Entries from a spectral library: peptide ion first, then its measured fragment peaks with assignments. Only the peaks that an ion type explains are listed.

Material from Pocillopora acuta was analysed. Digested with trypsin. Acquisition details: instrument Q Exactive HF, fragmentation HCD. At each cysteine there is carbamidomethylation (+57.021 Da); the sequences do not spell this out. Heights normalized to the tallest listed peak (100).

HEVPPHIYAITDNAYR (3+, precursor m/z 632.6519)
136.076 32 Imm-Y
175.119 14 y1
215.138 8 int IT
267.108 14 b2
349.174 100 b6^2+
366.178 13 b3
405.716 25 b7^2+
463.232 11 b4
487.250 9 b8^2+
522.765 10 b9^2+
523.264 27 y4
560.281 34 b5
638.289 7 y5
697.340 18 b6
739.336 24 y6
765.886 24 y13^2+
852.421 24 y7
923.456 39 y8
1086.520 73 y9
1199.612 19 y10
Confidence: 99%

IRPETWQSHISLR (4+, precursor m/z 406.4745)
158.093 17 y1-17
159.092 100 Imm-W
175.119 57 y1
251.150 32 int HI
253.165 64 b2-17
270.192 26 b2
313.193 25 y5^2+
338.182 28 int SHI
356.707 15 y6^2+
375.235 60 y3
411.733 37 y7-18^2+
412.226 52 y7-17^2+
488.319 57 y4
496.288 40 b4
505.266 23 y8-17^2+
579.328 21 b5-18
625.379 28 y5
712.411 41 y6
840.471 16 y7
Confidence: 99%

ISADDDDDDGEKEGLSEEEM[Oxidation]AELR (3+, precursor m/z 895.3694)
201.123 66 b2
254.151 42 b3-18
288.202 42 y2
764.357 41 y6
861.891 41 y15^2+
862.394 59 y15^2+ isotope
893.408 56 y7
1022.451 37 y8
1034.445 40 y18^2+
1045.476 38 y9-64
1091.941 39 y19^2+
1109.484 82 y9
1149.470 41 y20^2+
1206.962 45 y21^2+
1210.500 39 y22-64^2+
1242.502 80 y22^2+
1254.018 62 y23-64^2+
1262.577 61 y11-17
1277.011 28 y23-18^2+
1279.580 55 y11
1286.013 100 y23^2+
Confidence: 99%

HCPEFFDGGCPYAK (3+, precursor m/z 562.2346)
120.081 100 Imm-F
129.102 51 y1-18
130.086 8 y1-17
133.043 5 Imm-C(cam)
136.076 42 Imm-Y
147.113 14 y1
200.139 8 y2-18
201.123 5 y2-17
218.150 10 y2
233.129 6 int PY-28
261.123 5 int PY
263.103 7 int FD
298.097 33 b2
478.267 27 y4
524.192 18 b4
671.254 26 b5
695.316 6 y6
752.340 18 y7
867.365 19 y8
Confidence: 99%

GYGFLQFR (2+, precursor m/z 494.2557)
84.045 6 Imm-Q-17
86.097 100 Imm-L/I
101.071 5 Imm-Q
120.081 40 Imm-F
136.076 44 Imm-Y
175.119 16 y1
193.097 58 a2
221.092 12 b2
278.114 8 b3
322.187 5 y2
450.246 10 y3
563.330 20 y4
710.400 8 y5
767.419 46 y6
Confidence: 99%